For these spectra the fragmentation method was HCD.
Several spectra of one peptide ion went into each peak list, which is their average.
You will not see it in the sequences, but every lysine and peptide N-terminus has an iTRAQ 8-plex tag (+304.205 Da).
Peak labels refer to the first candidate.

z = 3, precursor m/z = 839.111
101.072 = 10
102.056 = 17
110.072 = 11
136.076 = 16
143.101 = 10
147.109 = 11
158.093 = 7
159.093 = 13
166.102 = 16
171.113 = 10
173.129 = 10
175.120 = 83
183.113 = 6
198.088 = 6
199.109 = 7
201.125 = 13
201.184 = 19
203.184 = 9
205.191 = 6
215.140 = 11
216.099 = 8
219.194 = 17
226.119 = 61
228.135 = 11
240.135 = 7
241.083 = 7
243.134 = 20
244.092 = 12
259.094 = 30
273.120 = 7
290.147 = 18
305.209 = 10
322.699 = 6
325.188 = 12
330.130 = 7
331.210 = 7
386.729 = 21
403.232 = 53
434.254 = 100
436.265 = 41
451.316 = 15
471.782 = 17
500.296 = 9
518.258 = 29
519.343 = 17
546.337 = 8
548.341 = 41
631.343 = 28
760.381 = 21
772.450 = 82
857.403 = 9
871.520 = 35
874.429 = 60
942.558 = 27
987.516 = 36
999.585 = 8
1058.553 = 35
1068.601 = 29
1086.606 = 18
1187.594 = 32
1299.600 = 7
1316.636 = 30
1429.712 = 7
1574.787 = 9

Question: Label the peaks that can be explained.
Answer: b(1) (434.254), y(1) (175.120), b(4) (772.450), int(PQ) (226.119), y(7) (874.429), y(3) (403.232), y(8) (987.516), b(5) (871.520), y(9) (1058.553), y(10) (1187.594), y(11) (1316.636), int(EE) (259.094), b(8)-18 (1068.601), y(4) (518.258), y(5) (631.343), b(6) (942.558), y(6) (760.381), int(LE) (243.134), y(2) (290.147), b(8) (1086.606), a(2) (519.343), E immonium (102.056), int(SL) (201.125), int(PQV) (325.188), int(NE) (244.092), int(LE-28) (215.140), int(QV) (228.135), intact tag (305.209), int(SL-28) (173.129), Q immonium (101.072), int(VA) (171.113), y(7)-17 (857.403), b(7) (999.585), int(AGS) (216.099), int(EE-18) (241.083), y(11)-17 (1299.600), y(2)-17 (273.120), y(12) (1429.712), y(1)-17 (158.093), int(EEA) (330.130), int(AGS-18) (198.088), int(SL-18) (183.113)

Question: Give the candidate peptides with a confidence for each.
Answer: EIPQVAGSLEEALNELDLDR (99%)